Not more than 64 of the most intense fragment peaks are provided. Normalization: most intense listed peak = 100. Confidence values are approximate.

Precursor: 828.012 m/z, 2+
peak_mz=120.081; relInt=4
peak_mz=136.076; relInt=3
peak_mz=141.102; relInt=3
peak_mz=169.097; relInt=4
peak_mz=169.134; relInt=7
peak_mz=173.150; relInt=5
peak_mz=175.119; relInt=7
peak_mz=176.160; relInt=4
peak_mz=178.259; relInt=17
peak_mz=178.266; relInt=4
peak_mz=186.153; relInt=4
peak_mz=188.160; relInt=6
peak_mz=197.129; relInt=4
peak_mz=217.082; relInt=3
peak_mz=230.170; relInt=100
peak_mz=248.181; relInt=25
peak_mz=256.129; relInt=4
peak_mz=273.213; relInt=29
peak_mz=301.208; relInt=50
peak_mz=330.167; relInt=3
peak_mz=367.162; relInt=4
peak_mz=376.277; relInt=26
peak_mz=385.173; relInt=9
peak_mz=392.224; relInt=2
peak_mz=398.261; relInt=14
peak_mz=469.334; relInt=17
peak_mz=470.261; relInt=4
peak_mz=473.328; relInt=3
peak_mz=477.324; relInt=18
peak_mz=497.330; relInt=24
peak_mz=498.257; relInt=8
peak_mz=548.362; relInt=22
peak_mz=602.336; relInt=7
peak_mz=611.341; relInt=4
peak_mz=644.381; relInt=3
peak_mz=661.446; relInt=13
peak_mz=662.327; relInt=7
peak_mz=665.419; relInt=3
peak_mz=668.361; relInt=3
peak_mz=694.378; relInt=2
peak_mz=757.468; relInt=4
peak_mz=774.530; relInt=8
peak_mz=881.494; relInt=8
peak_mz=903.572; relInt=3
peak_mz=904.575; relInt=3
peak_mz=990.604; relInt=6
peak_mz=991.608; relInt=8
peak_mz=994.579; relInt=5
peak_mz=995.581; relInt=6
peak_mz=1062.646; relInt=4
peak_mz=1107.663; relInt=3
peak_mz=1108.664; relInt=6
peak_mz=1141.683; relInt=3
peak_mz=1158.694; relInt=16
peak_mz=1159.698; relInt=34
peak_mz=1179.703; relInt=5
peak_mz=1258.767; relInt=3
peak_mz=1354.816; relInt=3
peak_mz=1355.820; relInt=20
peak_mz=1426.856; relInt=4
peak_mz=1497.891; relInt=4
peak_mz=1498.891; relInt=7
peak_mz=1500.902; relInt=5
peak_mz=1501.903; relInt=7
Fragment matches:
141.102 → int. PA-CO
169.097 → int. PA
169.134 → int. PV-CO
197.129 → int. PV
217.082 → int. SE
230.170 → cleaved tag
256.129 → int. PAS
273.213 → a1
301.208 → b1
330.167 → int. SEL
376.277 → y1
385.173 → int. PASE
398.261 → b2
469.334 → a3
477.324 → y2
497.330 → b3
498.257 → int. PASEL
548.362 → y3
611.341 → int. PASELL
661.446 → y4
665.419 → b5
774.530 → y5
881.494 → b7
903.572 → y6
904.575 → y6 isotope
990.604 → y7
994.579 → b8
1107.663 → b9
1158.694 → y9
1354.816 → y11
Call: (+229.16)-APVPASELLATK(+229.16) (very high)
Molecular formula: C70[13C]8H133N15[15N]2O21
Matched intensity: 64%
Bonds covered: 10 of 11
Precursor neutral mass: 1654.009 Da

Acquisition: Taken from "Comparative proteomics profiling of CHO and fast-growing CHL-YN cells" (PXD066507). The sample derives from Cricetulus griseus. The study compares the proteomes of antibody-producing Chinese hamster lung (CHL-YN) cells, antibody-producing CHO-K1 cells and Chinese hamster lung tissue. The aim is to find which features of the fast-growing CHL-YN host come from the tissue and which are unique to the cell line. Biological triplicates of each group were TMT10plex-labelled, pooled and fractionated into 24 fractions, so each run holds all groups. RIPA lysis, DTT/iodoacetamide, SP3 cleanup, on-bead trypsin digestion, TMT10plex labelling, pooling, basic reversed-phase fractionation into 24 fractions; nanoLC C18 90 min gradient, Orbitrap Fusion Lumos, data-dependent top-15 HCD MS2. Sample details: tmt channels: CHO-K1-IgG cells, CHL-YN-IgG cells, lung tissue (triplicates); fraction: 12. Digest: trypsin. Mass spectrometer: Orbitrap Fusion Lumos. Fragmentation method: HCD.